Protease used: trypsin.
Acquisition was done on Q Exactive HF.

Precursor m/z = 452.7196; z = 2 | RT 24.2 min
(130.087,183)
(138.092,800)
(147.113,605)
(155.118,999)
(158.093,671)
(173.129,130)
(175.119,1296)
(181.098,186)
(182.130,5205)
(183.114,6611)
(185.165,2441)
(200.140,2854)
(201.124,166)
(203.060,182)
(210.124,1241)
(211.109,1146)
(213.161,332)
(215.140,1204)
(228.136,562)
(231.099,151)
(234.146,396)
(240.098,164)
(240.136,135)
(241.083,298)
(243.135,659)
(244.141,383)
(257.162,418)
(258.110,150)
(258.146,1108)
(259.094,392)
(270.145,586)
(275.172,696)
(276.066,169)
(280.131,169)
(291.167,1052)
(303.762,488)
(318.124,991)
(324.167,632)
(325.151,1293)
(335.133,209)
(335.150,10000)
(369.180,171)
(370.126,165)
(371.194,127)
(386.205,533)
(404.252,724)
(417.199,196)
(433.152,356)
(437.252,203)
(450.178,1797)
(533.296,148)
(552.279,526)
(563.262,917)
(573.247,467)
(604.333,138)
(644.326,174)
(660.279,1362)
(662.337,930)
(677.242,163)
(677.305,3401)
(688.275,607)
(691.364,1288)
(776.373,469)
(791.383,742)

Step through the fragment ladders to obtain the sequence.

Charge 2+ and m/z 452.7196 put the neutral mass of the precursor at 903.425 Da.

We read the y series from the C-terminus, starting from water plus a proton (19.018):
y1 175.119: +156.101 = R
y2 335.150: +160.031 = C(+57.02)
y3 450.178: +115.028 = D
y4 563.262: +113.084 = L/I
y5 677.305: +114.043 = N
y6 776.373: +99.068 = V
Last y ion to MH+: 128.06 = Q

The matched peptide reads QVNLDC(+57.02)R and has a calculated mass of 903.423 Da. These steps cannot tell L from I.

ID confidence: 0.99
Assigned peaks:
175.119,y1 +R
335.150,y2 +C(+57.02)
450.178,y3 +D
563.262,y4 +L
677.305,y5 +N
776.373,y6 +V
228.136,b2 +QV
158.093,y1-NH3
318.124,y2-NH3
433.152,y3-NH3
660.279,y5-NH3
210.124,b2-H2O
211.109,b2-NH3
324.167,b3-H2O
325.151,b3-NH3
437.252,b4-H2O
552.279,b5-H2O
200.140,a2
276.066,internal DC(+57.02)